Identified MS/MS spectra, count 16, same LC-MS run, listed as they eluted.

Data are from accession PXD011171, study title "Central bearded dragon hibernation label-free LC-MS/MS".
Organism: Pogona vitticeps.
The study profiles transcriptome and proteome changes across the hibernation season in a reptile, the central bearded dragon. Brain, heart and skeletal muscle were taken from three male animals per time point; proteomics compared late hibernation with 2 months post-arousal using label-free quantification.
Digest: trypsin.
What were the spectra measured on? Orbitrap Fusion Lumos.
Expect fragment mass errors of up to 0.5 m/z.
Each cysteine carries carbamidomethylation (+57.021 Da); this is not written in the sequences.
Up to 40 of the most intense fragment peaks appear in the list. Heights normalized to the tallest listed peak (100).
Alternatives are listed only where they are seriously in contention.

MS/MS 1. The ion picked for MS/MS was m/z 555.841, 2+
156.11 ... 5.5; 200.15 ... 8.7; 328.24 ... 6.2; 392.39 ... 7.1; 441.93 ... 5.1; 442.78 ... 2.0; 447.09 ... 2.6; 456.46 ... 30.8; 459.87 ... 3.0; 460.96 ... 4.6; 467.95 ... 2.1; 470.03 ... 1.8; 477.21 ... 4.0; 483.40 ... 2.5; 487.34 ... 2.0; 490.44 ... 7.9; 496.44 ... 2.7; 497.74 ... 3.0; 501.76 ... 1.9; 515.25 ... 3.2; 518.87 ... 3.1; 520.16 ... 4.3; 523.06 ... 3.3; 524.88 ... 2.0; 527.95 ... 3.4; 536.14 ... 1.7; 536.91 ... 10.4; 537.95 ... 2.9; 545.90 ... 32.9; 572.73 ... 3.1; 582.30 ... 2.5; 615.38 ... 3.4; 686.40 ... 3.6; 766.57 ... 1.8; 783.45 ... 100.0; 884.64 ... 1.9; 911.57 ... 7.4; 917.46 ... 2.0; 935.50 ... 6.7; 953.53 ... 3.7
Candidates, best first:
1. AKKPAGASKPR (confidence 99%)
Ions assigned: 487.34 -> y4; 615.38 -> y6; 686.40 -> y7; 783.45 -> y8; 392.39 -> y8++; 911.57 -> y9; 456.46 -> y9++; 200.15 -> b2; 328.24 -> b3; 496.44 -> b5

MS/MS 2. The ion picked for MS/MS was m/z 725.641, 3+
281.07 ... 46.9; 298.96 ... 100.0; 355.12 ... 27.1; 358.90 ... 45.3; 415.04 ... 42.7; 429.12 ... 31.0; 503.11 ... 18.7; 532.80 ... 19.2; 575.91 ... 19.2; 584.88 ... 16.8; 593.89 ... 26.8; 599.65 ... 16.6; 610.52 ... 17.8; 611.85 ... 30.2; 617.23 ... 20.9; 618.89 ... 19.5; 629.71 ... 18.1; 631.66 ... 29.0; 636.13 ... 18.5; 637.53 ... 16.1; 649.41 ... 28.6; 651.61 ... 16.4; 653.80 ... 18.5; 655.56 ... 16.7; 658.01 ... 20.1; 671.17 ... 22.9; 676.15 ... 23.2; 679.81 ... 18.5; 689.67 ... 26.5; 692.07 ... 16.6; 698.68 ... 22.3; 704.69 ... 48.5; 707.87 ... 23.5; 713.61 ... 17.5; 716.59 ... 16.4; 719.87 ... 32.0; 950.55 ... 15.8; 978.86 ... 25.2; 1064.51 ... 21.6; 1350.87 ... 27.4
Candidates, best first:
1. M[+15.9949]ASERDSSGSSGSSGDQKEEK (confidence 90%)
Ions assigned: 1064.51 -> y10; 532.80 -> y10++; 692.07 -> y14++; 978.86 -> y19++; 584.88 -> b12++; 950.55 -> b19++; 575.91 -> b12-H2O++; 719.87 -> p-H2O+++

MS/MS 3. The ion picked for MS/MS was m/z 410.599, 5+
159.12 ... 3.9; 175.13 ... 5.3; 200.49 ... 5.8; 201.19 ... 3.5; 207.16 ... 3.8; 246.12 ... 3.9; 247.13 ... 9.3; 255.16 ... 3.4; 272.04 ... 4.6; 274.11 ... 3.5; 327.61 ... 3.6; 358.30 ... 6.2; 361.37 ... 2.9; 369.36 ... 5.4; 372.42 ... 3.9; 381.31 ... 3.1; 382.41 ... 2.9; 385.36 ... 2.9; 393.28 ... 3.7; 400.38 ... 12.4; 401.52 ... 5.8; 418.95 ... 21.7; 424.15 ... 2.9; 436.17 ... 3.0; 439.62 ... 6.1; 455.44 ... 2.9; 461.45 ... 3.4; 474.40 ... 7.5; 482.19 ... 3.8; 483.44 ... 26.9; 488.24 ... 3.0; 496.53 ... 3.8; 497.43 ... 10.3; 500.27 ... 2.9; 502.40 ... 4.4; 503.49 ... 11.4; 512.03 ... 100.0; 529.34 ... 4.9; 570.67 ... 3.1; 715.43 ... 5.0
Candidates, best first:
1. QYPYDHKDLSSGEEPKR (confidence 90%)
Ions assigned: 175.13 -> y1; 400.38 -> y3; 529.34 -> y4; 715.43 -> y6; 274.11 -> b2-H2O

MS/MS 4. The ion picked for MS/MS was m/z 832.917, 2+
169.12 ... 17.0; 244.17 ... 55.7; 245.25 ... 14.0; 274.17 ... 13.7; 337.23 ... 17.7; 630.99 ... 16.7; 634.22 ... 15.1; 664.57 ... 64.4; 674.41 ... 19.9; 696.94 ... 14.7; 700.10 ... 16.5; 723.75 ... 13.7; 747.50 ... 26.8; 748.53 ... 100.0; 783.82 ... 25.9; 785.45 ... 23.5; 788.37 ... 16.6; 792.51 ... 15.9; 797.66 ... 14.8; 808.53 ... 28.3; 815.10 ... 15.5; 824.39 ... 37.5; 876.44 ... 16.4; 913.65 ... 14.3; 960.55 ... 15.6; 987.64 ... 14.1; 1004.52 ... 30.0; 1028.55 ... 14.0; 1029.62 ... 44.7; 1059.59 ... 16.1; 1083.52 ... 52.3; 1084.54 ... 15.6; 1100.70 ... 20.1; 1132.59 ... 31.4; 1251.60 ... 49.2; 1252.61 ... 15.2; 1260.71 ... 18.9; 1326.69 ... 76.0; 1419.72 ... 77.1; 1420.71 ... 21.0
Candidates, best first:
1. CLMKQKEQMIAER (confidence 99%)
Ions assigned: 747.50 -> y6; 876.44 -> y7; 1004.52 -> y8; 1132.59 -> y9; 1260.71 -> y10; 630.99 -> y10++; 274.17 -> b2; 1028.55 -> b8-H2O; 824.39 -> p-H2O++

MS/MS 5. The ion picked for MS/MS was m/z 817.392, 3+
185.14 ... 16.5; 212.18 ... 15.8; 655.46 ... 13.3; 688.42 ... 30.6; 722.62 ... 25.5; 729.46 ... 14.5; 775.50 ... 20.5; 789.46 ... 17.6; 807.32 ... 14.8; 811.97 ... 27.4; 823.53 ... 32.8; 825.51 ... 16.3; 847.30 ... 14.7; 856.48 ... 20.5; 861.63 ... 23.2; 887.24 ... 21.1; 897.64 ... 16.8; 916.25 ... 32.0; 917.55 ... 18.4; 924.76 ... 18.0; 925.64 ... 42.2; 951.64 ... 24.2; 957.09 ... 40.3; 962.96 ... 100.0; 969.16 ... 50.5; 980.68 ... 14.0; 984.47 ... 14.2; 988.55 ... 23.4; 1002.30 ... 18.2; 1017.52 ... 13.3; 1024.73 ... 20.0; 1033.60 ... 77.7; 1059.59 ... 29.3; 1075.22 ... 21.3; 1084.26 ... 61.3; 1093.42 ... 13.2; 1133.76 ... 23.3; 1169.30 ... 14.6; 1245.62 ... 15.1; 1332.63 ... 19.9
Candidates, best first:
1. IAVTESGATCQSWAAQTPHAHAR (confidence 99%)
Ions assigned: 688.42 -> y6; 789.46 -> y7; 917.55 -> y8; 988.55 -> y9; 1059.59 -> y10; 1245.62 -> y11; 1332.63 -> y12; 861.63 -> y15++; 925.64 -> y17++; 969.16 -> y18++; 1033.60 -> y19++; 1084.26 -> y20++; 1133.76 -> y21++; 1169.30 -> y22++; 185.14 -> b2; 729.46 -> b8; 1024.73 -> y19-H2O++; 1075.22 -> y20-H2O++

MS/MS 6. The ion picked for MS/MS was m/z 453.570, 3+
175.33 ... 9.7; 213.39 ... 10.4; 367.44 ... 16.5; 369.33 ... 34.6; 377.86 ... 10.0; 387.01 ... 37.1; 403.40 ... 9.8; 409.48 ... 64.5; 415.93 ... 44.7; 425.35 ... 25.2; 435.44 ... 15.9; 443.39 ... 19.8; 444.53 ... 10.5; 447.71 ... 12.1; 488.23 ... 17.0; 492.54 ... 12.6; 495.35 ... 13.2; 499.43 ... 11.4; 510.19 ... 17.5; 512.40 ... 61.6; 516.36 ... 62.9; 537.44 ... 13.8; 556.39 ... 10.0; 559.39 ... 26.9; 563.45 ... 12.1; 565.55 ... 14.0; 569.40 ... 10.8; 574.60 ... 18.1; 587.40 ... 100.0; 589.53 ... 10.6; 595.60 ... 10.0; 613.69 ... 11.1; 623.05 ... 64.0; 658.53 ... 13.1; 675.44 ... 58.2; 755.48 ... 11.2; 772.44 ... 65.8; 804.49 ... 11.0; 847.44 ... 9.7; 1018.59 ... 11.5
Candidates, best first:
1. RPDFAPYSHLR (confidence 99%)
Ions assigned: 175.33 -> y1; 425.35 -> y3; 213.39 -> y3++; 512.40 -> y4; 675.44 -> y5; 772.44 -> y6; 387.01 -> y6++; 369.33 -> b3; 516.36 -> b4; 587.40 -> b5; 847.44 -> b7; 495.35 -> y4-NH3; 755.48 -> y6-NH3; 377.86 -> y6-H2O++; 569.40 -> b5-H2O; 447.71 -> p-H2O+++

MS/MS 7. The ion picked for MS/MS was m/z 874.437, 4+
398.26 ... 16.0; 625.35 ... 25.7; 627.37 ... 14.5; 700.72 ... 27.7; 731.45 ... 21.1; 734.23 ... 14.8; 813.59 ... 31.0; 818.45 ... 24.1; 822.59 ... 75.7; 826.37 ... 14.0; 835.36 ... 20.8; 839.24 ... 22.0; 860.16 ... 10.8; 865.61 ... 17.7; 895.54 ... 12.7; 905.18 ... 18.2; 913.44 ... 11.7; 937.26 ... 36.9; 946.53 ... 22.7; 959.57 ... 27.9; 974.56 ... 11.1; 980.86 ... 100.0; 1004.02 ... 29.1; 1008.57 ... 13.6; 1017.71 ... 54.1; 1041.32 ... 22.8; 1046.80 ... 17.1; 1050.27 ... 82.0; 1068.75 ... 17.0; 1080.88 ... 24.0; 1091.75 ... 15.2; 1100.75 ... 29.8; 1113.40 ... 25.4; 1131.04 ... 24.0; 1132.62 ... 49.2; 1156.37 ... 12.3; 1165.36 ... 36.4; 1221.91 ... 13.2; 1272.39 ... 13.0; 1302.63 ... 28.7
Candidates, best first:
1. SAPTQAPVAETIETPEPVQSGM[+15.9949]VYRPPGAREGR (confidence 85%)
Ions assigned: 731.45 -> y13++; 937.26 -> y17++; 1050.27 -> y19++; 700.72 -> y19+++; 1100.75 -> y20++; 1165.36 -> y21++; 1221.91 -> y22++; 1272.39 -> y23++; 980.86 -> y27+++; 1080.88 -> y30+++; 1017.71 -> b20++; 627.37 -> y6-H2O; 1091.75 -> y20-H2O++; 1008.57 -> b20-H2O++; 625.35 -> a7 or y17+++; 734.23 -> y20+++ or b8-H2O; 839.24 -> y8 or y15++

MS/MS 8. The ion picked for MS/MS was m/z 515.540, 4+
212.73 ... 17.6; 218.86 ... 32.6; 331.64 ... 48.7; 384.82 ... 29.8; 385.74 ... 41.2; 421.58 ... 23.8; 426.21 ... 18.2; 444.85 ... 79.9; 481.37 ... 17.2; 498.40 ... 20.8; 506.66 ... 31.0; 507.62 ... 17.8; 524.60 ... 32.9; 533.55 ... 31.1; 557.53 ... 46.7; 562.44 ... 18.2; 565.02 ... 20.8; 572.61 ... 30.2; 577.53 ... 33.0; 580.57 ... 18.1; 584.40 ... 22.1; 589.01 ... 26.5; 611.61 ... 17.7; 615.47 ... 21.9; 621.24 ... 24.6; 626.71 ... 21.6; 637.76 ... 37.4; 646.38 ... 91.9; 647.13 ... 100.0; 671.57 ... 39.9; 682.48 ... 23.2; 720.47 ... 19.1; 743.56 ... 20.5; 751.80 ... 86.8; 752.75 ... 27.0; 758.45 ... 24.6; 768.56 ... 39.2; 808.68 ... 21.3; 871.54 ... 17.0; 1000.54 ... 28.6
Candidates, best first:
1. YKELGEKLSQDPNIIIAK (confidence 99%)
Ions assigned: 557.53 -> y5; 671.57 -> y6; 768.56 -> y7; 384.82 -> y7++; 506.66 -> y9++; 720.47 -> b6; 481.37 -> b8++; 589.01 -> b10++; 646.38 -> b11++; 751.80 -> b13++; 808.68 -> b14++

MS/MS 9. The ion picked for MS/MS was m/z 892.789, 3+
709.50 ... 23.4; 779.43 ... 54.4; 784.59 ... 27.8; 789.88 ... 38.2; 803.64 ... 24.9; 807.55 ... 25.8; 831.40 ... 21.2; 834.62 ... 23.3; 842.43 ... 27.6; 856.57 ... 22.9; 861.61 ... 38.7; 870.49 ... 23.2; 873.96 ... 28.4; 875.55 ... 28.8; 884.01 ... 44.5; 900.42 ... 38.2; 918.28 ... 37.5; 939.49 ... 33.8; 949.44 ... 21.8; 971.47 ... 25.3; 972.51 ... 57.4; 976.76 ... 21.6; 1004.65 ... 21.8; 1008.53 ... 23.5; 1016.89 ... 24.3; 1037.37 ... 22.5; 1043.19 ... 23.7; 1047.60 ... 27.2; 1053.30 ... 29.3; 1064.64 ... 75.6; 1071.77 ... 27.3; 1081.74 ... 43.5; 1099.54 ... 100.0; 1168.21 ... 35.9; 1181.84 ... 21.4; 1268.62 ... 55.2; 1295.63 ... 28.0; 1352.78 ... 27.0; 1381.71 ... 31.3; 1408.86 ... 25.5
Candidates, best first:
1. RLEGIESDAQPVLSQNCPGLVTHR (confidence 90%)
Ions assigned: 779.43 -> y7; 939.49 -> y8; 1268.62 -> y11; 1381.71 -> y12; 789.88 -> y14++; 900.42 -> b8; 971.47 -> b9; 1099.54 -> b10; 1295.63 -> b12; 1408.86 -> b13; 949.44 -> b17++

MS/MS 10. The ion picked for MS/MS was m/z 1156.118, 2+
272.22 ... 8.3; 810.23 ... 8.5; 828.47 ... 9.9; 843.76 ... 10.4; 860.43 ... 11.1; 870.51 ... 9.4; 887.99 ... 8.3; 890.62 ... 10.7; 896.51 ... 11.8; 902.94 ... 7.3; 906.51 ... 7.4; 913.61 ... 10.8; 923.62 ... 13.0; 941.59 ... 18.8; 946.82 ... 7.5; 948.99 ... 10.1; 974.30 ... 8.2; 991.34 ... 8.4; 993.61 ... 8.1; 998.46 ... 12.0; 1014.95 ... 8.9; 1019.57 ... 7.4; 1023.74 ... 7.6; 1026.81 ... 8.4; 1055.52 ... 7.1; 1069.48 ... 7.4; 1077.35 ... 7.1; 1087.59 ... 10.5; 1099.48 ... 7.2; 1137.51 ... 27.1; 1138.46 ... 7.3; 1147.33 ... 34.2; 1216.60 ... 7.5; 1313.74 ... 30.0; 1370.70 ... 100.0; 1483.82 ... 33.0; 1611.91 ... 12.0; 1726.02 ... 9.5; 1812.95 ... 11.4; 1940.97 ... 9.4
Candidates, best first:
1. IKQESNQIGPEGGILSSTTVPR (confidence 99%)
Ions assigned: 272.22 -> y2; 860.43 -> y8; 1087.59 -> y11; 1216.60 -> y12; 1313.74 -> y13; 1370.70 -> y14; 1483.82 -> y15; 1611.91 -> y16; 1726.02 -> y17; 1812.95 -> y18; 1099.48 -> y21++; 828.47 -> b7; 941.59 -> b8; 998.46 -> b9; 1940.97 -> b19; 1026.81 -> y20-H2O++; 923.62 -> b8-H2O; 913.61 -> a8; 1147.33 -> p-H2O++

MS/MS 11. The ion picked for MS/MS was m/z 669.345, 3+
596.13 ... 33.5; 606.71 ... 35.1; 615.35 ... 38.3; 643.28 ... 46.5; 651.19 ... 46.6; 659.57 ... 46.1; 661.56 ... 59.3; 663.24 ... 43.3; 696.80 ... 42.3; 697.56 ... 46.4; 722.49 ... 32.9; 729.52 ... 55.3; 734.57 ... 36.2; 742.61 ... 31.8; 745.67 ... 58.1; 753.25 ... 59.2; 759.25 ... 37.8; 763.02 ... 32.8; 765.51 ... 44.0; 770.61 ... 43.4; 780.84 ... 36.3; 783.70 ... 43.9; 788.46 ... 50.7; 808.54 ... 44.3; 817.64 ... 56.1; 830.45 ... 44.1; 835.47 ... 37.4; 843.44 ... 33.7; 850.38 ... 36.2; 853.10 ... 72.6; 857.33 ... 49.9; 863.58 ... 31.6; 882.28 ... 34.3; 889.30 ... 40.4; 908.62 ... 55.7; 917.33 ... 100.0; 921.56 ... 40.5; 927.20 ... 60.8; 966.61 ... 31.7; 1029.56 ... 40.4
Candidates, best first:
1. TAEAQLAYELQGAKEQQK (confidence 90%)
Ions assigned: 788.46 -> y7; 1029.56 -> y9; 661.56 -> y11++; 696.80 -> y12++; 817.64 -> y14++; 853.10 -> y15++

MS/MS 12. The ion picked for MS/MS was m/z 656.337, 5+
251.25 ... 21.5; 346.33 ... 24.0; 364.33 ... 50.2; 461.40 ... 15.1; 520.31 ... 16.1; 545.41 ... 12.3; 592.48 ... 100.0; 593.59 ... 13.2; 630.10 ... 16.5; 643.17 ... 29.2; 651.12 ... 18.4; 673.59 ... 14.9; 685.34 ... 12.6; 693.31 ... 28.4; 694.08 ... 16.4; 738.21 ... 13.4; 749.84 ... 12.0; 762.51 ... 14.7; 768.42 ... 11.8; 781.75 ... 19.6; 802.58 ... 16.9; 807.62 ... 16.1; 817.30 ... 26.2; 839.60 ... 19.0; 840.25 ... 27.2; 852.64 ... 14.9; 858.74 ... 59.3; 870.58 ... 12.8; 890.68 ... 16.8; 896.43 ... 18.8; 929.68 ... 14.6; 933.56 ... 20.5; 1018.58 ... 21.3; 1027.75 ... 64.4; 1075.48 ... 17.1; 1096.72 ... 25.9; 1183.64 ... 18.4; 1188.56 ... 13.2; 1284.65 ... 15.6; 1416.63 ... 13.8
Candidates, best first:
1. HLIPMIGPVEHPVDEDLTTSYMEKAKQAK (confidence 99%)
Ions assigned: 346.33 -> y3; 545.41 -> y5; 673.59 -> y6; 802.58 -> y7; 933.56 -> y8; 1096.72 -> y9; 1183.64 -> y10; 1284.65 -> y11; 643.17 -> y11++; 807.62 -> y14++; 929.68 -> y16++; 1027.75 -> y18++; 839.60 -> y22+++; 858.74 -> y23+++; 896.43 -> y24+++; 251.25 -> b2; 364.33 -> b3; 461.40 -> b4; 592.48 -> b5; 762.51 -> b7; 890.68 -> b16++; 1018.58 -> y18-H2O++; 768.42 -> b14++ or y20-H2O+++; 593.59 -> b5 iso1

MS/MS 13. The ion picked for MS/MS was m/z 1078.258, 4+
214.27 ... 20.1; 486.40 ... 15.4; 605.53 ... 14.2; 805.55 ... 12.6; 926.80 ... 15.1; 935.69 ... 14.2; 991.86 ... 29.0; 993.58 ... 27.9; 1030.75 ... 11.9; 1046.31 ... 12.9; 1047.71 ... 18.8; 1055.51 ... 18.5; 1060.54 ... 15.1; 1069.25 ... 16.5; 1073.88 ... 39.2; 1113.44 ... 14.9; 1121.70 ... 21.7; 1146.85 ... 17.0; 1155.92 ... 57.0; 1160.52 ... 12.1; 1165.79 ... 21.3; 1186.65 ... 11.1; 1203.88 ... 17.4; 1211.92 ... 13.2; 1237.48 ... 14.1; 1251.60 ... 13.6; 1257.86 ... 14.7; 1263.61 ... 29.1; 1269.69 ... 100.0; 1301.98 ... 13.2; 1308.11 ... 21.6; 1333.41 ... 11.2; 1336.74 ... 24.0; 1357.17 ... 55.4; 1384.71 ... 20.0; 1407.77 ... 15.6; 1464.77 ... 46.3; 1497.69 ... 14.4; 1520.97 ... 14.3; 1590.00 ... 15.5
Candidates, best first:
1. QIFDPTLGMEHCDTQNISLQMGSNKGASQQGMTVYGLPR (confidence 99%)
Ions assigned: 605.53 -> y5; 805.55 -> y7; 993.58 -> y9; 1121.70 -> y10; 1336.74 -> y12; 1407.77 -> y13; 1464.77 -> y14; 1055.51 -> y20++; 1155.92 -> y22++; 1333.41 -> y25++; 1590.00 -> y29++; 1060.54 -> y29+++; 1237.48 -> y34+++; 1308.11 -> y36+++; 1357.17 -> y37+++; 1251.60 -> b11-H2O; 214.27 -> a2; 1146.85 -> y22-H2O++ or y31+++; 1203.88 -> y33+++ or y23-NH3++; 1073.88 -> p-H2O++++

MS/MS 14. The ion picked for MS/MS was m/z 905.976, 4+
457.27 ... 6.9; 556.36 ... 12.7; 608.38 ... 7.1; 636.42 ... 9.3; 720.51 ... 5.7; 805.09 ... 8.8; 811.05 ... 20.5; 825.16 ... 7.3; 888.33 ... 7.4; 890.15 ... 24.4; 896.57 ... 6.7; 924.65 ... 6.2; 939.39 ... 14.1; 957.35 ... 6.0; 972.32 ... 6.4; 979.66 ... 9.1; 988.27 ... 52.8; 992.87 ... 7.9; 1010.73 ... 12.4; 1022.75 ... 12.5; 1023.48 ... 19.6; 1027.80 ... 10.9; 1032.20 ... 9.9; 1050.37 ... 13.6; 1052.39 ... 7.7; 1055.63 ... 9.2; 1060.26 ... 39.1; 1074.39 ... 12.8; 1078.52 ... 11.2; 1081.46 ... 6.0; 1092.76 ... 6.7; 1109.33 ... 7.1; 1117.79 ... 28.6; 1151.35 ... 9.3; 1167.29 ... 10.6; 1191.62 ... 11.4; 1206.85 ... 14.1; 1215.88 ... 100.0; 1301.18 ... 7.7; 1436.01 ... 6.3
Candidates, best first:
1. TVQQVPVGPDGLPVDGSPVPNNYIQTIDRNFRK (confidence 90%)
Ions assigned: 720.51 -> y5; 890.15 -> y14++; 939.39 -> y15++; 988.27 -> y16++; 1060.26 -> y18++; 1117.79 -> y19++; 1167.29 -> y20++; 1215.88 -> y21++; 811.05 -> y21+++; 1301.18 -> y23++; 957.35 -> y26+++; 1055.63 -> y29+++; 457.27 -> b4; 556.36 -> b5; 1078.52 -> b11; 1191.62 -> b12; 1027.80 -> b21++; 1206.85 -> y21-H2O++; 636.42 -> b6-NH3; 888.33 -> b9-H2O; 1022.75 -> y28+++ or y17-H2O++

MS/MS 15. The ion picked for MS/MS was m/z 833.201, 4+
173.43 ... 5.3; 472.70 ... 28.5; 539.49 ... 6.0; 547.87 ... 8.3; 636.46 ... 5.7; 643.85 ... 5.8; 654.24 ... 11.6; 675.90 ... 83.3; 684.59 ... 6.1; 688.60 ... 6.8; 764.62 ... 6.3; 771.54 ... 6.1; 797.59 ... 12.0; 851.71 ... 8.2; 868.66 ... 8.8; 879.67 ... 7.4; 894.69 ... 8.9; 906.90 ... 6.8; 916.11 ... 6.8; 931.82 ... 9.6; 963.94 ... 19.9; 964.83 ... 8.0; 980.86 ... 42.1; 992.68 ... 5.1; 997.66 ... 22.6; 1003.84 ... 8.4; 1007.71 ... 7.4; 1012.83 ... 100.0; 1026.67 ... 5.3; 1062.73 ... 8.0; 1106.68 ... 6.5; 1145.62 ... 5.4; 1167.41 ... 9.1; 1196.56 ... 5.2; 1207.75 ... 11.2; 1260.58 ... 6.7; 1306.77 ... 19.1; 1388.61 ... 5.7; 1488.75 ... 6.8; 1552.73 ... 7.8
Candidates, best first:
1. TVNQKLLAEPLVPPQLTVKDFYM[+15.9949]TDPISR (confidence 99%)
Ions assigned: 688.60 -> y6; 1145.62 -> y9; 1260.58 -> y10; 1388.61 -> y11; 851.71 -> y14++; 1012.83 -> y17++; 1167.41 -> y20++; 684.59 -> b6; 797.59 -> b7; 868.66 -> b8; 997.66 -> b9; 547.87 -> b10++; 1207.75 -> b11; 1306.77 -> b12; 654.24 -> b12++; 1003.84 -> y17-H2O++; 1026.67 -> b19-H2O++

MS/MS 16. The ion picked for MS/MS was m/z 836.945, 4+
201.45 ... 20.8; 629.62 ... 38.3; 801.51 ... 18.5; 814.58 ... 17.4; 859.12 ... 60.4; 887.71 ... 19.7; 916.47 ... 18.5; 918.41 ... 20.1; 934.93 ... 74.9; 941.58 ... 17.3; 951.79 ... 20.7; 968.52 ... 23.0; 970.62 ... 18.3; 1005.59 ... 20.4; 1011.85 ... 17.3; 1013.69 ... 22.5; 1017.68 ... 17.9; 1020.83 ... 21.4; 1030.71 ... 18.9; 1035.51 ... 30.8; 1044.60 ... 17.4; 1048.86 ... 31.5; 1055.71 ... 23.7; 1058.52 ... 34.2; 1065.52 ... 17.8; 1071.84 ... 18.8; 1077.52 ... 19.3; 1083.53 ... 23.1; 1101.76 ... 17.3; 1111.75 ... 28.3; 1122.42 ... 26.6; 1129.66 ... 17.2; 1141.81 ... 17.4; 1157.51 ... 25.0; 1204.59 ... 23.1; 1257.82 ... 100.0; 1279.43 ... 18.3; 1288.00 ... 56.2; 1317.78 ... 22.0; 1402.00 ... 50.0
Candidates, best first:
1. VTGADVPMPYAKVLEENCIPQVKDIIFAVK (confidence 90%)
Ions assigned: 1257.82 -> y11; 629.62 -> y11++; 887.71 -> y15++; 951.79 -> y16++; 1058.52 -> y18++; 1122.42 -> y19++; 1288.00 -> y22++; 859.12 -> y22+++; 1402.00 -> y24++; 934.93 -> y24+++; 1048.86 -> y28+++; 1044.60 -> b19++; 916.47 -> y8-NH3; 1035.51 -> b19-H2O++; 1157.51 -> y20++ or b21++